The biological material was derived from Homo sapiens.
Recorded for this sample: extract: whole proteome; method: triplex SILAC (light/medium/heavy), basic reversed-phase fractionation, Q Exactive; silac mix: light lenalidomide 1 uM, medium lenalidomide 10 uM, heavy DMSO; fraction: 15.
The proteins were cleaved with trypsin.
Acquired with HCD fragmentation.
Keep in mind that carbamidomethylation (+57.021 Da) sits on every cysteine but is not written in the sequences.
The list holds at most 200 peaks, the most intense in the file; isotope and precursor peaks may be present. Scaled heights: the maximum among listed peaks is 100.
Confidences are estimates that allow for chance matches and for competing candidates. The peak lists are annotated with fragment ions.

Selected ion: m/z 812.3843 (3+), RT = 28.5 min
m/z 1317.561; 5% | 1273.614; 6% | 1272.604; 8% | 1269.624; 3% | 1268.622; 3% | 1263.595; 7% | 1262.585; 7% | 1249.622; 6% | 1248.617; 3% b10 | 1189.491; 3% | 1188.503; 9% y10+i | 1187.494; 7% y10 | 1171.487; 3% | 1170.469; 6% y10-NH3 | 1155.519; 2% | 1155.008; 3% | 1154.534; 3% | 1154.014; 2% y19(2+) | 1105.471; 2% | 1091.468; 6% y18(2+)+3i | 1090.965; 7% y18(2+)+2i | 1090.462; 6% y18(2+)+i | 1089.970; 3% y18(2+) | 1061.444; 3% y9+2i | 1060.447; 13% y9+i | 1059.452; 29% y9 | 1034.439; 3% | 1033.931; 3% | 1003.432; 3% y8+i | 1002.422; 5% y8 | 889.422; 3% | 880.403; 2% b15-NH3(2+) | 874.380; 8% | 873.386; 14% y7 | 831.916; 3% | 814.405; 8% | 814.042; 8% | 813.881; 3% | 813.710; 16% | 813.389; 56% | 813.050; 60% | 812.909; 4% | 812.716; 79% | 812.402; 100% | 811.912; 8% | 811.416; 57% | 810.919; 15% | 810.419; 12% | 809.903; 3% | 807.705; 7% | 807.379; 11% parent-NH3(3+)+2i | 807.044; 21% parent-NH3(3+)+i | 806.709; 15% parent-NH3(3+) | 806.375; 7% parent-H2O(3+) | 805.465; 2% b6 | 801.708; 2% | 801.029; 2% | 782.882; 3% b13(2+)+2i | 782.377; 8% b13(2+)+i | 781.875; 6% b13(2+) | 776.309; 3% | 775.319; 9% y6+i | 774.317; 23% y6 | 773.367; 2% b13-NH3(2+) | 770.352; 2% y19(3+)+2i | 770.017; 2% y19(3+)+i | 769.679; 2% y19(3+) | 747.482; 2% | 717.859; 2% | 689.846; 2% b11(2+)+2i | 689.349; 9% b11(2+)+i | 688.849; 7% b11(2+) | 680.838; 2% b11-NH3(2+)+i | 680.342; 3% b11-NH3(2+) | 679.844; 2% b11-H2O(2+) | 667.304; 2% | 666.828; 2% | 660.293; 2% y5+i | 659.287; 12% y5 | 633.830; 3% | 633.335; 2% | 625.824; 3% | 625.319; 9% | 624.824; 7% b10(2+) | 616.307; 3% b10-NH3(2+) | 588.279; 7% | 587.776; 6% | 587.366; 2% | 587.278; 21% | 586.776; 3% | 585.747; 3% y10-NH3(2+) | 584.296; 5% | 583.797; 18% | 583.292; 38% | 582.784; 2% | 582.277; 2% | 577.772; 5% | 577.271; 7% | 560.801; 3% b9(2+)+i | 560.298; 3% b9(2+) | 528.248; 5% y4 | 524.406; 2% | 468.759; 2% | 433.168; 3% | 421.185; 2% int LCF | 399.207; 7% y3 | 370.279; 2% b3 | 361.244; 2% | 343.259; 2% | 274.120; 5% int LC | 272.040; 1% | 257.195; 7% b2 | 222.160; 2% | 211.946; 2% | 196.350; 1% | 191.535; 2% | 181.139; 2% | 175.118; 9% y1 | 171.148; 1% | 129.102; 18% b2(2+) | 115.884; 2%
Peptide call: KKLCFKENAEQGEVDMESHR, almost certain, 99%
Modifications: only the fixed ones
Precursor error: -2.4 ppm
Matched intensity: 33%
Bond coverage: 14 of 19
Organism: Homo sapiens
Precursor neutral mass: 2434.131 Da
Order taken from the database: C4-K6, E7-A9, S18-H19